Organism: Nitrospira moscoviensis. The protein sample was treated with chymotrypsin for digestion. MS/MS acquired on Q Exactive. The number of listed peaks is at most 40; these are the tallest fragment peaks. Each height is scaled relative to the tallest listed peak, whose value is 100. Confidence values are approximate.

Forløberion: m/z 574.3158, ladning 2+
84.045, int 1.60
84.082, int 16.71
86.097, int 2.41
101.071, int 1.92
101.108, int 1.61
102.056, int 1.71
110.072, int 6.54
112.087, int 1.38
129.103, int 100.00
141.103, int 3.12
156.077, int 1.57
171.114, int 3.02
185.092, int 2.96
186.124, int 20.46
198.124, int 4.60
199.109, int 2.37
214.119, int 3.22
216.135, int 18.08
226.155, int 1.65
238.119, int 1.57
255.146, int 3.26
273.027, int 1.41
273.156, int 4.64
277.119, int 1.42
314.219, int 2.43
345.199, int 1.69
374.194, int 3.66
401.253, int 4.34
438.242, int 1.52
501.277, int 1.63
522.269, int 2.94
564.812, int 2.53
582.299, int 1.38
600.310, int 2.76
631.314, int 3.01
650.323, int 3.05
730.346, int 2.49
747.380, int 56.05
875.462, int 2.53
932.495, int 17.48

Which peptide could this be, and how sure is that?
{"SKGKPQAREF": 0.99}

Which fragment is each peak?
mz,ion
84.05,immonium E-H2O
84.08,immonium K-NH3
101.07,immonium Q
101.11,immonium K
102.06,immonium E
112.09,immonium R-NH3
186.12,internal KG
198.12,b2-H2O
199.11,b2-NH3
216.14,b2
226.16,internal KP
255.15,b3-H2O
273.16,b3
277.12,y2-H2O
314.22,internal KGK
374.19,y6++
401.25,b4
438.24,y7++
522.27,y4
582.30,internal PQARE
650.32,y5
730.35,y6-NH3
747.38,y6
932.50,y8

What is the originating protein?
Putative dihem cytochrome c (NITMOv2_3642, A0A0K2GGR8), residues 202 to 211.